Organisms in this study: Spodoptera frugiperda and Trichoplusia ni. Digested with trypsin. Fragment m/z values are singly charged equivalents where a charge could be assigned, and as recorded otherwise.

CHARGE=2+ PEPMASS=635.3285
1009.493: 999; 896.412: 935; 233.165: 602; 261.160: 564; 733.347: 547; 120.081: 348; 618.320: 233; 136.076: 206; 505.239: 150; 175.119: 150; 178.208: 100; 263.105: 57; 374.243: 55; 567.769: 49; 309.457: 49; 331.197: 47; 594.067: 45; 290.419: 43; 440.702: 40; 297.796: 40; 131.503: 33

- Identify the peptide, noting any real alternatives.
  LFLYDISQDR (firm, 99%)

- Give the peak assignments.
  1009.493: y8, 896.412: y7, 233.165: a2, 261.160: b2, 733.347: y6, 120.081: imm. F, 618.320: y5, 136.076: imm. Y, 505.239: y4, 175.119: y1, 374.243: b3

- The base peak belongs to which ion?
  The ion y8 gives the peak at m/z 1009.493; it corresponds to the last 8 residues (LYDISQDR), charge 1+.